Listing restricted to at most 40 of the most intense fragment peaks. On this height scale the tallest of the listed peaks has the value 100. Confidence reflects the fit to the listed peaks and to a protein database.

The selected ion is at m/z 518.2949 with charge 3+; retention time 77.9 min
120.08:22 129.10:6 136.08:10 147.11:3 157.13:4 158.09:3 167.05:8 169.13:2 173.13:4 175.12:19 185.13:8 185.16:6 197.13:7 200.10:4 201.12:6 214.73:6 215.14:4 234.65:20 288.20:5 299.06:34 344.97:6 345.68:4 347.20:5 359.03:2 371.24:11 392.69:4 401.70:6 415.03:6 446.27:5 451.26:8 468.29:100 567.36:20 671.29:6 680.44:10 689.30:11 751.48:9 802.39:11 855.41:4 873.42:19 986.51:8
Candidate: ASGKDETIALVPPVR, 99%
Elemental formula: C68H117N19O22; Calculated mass: 1551.8621 Da; Mass error: +0.5 ppm; Explained intensity: 67%; Backbone bonds with an ion: 7 of 14; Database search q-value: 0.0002; Stretches of unproven order: A1-T7, P13-V14
Annotation:
157.13: IA-CO internal
158.09: y1-NH3
169.13: VP-CO internal
175.12: y1
185.13: IA internal
197.13: VP internal
215.14: TI internal
234.65: y4++
371.24: y3
392.69: b8-H2O++
401.70: b8++
451.26: y4-NH3
468.29: y4
567.36: y5
671.29: b7-H2O
680.44: y6
689.30: b7
751.48: y7
802.39: b8
855.41: b9-H2O
873.42: b9
986.51: b10

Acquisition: Proteolysis: trypsin. What were the spectra measured on? Q Exactive HF.